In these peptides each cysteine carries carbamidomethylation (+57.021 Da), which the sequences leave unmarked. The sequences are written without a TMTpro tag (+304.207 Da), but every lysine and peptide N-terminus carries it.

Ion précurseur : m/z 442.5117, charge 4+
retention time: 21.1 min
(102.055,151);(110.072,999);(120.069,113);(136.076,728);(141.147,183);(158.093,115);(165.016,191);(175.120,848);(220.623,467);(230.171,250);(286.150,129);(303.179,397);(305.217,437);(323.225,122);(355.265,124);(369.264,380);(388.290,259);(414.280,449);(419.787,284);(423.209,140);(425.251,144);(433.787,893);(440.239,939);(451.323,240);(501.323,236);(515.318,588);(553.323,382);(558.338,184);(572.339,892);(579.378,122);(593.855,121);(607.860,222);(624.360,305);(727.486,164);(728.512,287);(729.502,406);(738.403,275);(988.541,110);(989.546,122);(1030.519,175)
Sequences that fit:
#1 KEYNALHQR [near certain]
PTMs: only the fixed ones
Formula: C66[13C]14H129N19[15N]4O21
Monoisotopic mass: 1766.0084 Da
Precursor error: +5.2 ppm
Backbone bonds with an ion: 8 of 8
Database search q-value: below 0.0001
Peak assignments: 102.055 [imm(E)], 110.072 [imm(H)], 136.076 [imm(Y)], 158.093 [y1-NH3+], 175.120 [y1+], 220.623 [y3++], 286.150 [y2-NH3+], 303.179 [y2+], 305.217 [cleaved tag], 369.264 [b1++], 423.209 [y3-NH3+], 433.787 [b2++], 440.239 [y3+], 515.318 [b3++], 553.323 [y4+], 572.339 [b4++], 607.860 [b5++], 624.360 [y5+], 738.403 [y6+], 1030.519 [y8+]

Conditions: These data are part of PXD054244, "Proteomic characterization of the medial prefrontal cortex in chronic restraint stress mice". The origin of the sample is Mus musculus. Sample conditions: material: medial prefrontal cortex. Proteolytic enzyme: trypsin. The measurements were made on Orbitrap Fusion Lumos.